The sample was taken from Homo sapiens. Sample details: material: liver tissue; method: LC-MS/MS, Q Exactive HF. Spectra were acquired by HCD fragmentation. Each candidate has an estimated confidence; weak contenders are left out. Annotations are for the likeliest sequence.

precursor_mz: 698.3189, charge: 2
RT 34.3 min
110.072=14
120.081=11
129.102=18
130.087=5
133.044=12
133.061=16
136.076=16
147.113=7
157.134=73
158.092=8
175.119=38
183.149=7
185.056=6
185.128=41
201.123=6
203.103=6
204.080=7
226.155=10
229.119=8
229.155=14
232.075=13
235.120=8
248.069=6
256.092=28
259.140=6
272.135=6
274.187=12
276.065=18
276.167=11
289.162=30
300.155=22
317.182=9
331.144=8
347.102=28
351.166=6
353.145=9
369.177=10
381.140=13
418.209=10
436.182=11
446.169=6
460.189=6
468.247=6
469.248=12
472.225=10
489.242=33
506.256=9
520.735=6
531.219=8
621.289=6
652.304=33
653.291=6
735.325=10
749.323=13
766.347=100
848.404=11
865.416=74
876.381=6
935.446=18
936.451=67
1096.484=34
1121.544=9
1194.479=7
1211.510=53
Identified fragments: [(133.044, "imm C(cam)"), (136.076, "imm Y"), (157.134, "a2"), (158.092, "y1-NH3"), (175.119, "y1"), (185.128, "b2"), (201.123, "int(LD-CO)"), (204.080, "int(C(+57.02)A-CO)"), (229.119, "int(LD)"), (232.075, "int(C(+57.02)A)"), (248.069, "int(DC(+57.02)-CO)"), (272.135, "y2-NH3"), (276.065, "int(DC(+57.02))"), (289.162, "y2"), (300.155, "b3"), (331.144, "int(C(+57.02)AV)"), (347.102, "int(DC(+57.02)A)"), (418.209, "y3"), (446.169, "int(DC(+57.02)AV)"), (460.189, "b4"), (489.242, "y4"), (531.219, "b5"), (652.304, "y5"), (749.323, "y6-NH3"), (766.347, "y6"), (865.416, "y7"), (936.451, "y8"), (1096.484, "y9"), (1194.479, "y10-NH3"), (1211.510, "y10")]
Possible peptides:
#1 ALDC(+57.02)AVNYAENR | secure, 99%
PTMs: carbamidomethylation on C4
Elemental formula: C57H90N18O21S
Error: -1.2 ppm
Matched intensity: 69%
Backbone bonds with an ion: 10 of 11
Protein match: Short-chain specific acyl-CoA dehydrogenase, mitochondrial (ACADS, P16219)
Taxon: Homo sapiens
Stretches of unproven order: A1-L2